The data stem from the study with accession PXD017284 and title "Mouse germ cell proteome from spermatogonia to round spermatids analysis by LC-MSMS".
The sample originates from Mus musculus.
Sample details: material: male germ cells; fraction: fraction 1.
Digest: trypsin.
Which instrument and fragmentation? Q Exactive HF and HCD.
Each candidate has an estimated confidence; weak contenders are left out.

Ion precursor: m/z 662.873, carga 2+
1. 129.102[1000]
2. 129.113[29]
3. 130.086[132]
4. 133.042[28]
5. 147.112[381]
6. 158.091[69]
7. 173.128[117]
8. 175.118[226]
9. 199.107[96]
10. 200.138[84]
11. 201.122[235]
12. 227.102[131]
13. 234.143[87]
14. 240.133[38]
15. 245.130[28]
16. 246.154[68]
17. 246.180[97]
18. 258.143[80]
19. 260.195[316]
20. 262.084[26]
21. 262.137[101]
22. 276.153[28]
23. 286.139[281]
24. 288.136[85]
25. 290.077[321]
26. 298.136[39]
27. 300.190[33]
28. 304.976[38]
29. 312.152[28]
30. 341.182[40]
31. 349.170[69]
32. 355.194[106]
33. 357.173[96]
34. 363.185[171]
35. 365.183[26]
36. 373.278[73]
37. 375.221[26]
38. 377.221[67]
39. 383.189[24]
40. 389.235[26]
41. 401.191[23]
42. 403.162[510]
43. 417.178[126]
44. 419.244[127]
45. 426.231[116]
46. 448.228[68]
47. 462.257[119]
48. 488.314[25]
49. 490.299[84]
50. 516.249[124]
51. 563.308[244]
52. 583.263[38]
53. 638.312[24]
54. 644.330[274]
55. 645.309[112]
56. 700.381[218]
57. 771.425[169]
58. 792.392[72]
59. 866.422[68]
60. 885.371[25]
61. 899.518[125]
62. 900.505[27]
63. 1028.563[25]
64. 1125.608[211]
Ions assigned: 147.112 y1 +K, 260.195 y2 +L, 389.235 y3 +E, 488.314 y4 +V, 700.381 y6 +PD, 771.425 y7 +A, 899.518 y8 +K, 1028.563 y9 +E, 1125.608 y10 +P, 563.308 y10 2+, 200.138 b2 +AK, 426.231 b4 +PE, 129.102 y1-H2O, 130.086 y1-NH3, 312.152 int(PDV), 355.194 int(KPE), 383.189 int(APDV), 638.312 int(PEKAPD)
Peptide candidates: {"AKPEKAPDVELK": "firm"}
Modifications: none | Formula: C59H101N15O19 | Matched intensity: 41% | Bonds covered: 9 of 11 | Organism: Mus musculus | Measured neutral mass: 1323.731 Da | Residues the ladder does not order: A1-K2, P7-D8